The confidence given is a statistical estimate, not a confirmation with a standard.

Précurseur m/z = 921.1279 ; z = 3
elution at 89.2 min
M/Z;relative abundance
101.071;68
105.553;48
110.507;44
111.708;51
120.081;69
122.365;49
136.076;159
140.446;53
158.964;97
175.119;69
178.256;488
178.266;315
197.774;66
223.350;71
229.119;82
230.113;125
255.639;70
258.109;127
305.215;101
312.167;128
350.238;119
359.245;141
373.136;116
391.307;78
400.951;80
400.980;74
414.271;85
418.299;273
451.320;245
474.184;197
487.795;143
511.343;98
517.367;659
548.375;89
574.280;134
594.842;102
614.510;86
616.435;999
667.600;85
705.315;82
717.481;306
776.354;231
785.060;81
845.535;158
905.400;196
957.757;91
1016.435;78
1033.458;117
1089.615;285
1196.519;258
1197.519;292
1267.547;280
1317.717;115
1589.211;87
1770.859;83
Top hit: [TMTpro]-LVVTQEDVELAYQEAM[Oxidation]MNMAR
Assignment confidence: outside chance, 35%
Other candidates: [TMTpro]-LVVTQEDVELAYQEAMM[Oxidation]NMAR (outside chance, 30%); [TMTpro]-LVVTQEDVELAYQEAMMNM[Oxidation]AR (outside chance, 25%)
Protein: Selenide, water dikinase 1 (Sephs1, Q8BH69) | Position in protein: 226-246
Explained peaks, assuming the first:
ion	m/z
y1	175.119
b1	418.299
b2	517.367
b3	616.435
b4	717.481
b5	845.535
b7	1089.615
b9	1317.717
y6-CH4SO	705.315
y7-CH4SO	776.354
y8-CH4SO	905.400
y9-CH4SO	1033.458
y10-CH4SO	1196.519
int QED	373.136
int TQED	474.184
immonium Q	101.071
immonium Y	136.076
cleaved tag	305.215
y10-CH4SO M+1	1197.519

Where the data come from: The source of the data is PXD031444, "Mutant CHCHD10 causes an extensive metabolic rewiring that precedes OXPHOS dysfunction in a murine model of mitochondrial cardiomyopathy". The sample was obtained from Mus musculus. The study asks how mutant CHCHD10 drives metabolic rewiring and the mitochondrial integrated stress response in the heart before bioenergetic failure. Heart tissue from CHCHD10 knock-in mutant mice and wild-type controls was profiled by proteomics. Sample conditions: material: heart. Protease used: trypsin. Acquisition details: instrument Orbitrap Fusion Lumos, fragmentation HCD.